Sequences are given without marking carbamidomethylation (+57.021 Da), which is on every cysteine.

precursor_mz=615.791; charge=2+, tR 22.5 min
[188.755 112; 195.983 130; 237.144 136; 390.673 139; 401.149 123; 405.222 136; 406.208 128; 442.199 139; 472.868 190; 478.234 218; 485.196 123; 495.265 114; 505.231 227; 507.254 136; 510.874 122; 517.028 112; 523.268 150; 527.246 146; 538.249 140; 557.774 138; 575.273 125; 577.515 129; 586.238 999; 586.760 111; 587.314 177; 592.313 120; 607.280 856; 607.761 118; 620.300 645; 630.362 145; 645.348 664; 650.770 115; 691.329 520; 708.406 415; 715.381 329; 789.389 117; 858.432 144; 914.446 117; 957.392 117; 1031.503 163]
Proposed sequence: RCGPDGQWVR
Conf.: probable, 90%
PTMs: only the fixed ones
Monoisotopic mass: 1229.5724 Da
Matched intensity: 31%
Bonds covered: 3 of 9
Protein match: Glucagon receptor (GCGR, P47871)
Taxon: Homo sapiens
Neutral mass: 1229.567 Da
Order taken from the database: R1-C2, G3-D5, G6-W8, V9-R10
Peak annotations: 586.238 -> b5, 607.280 -> p-NH3++, 645.348 -> y5, 914.446 -> y8, 957.392 -> b8

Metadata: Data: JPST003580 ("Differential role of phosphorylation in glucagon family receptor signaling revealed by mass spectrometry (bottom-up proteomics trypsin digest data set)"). The biological material was derived from Homo sapiens. Sample details: strain: FreeStyle 293-F; material: cells; treatment: vehicle (DMSO); time: 10 min. Peptides were produced with trypsin as the protease.